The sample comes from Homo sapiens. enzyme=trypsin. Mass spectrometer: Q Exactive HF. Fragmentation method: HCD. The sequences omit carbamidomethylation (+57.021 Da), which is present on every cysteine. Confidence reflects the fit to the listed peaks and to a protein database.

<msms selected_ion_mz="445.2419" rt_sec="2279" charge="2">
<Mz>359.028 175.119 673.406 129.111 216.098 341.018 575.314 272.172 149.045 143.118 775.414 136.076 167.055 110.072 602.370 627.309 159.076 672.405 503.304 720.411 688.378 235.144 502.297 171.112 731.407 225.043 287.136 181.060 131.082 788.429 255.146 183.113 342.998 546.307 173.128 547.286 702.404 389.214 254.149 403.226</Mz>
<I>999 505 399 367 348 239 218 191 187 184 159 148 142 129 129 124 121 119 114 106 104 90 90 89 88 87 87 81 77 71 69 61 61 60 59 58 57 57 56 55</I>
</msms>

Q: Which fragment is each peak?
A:
mz,ion
175.119,y(1)
575.314,y(5)
731.407,y(7)
788.429,y(8)
159.076,b(2)
216.098,b(3)
131.082,a(2)

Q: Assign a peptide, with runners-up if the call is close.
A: TGGVSELAR
P(correct): 99%

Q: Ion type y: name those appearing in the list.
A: y1, y5, y7 and y8.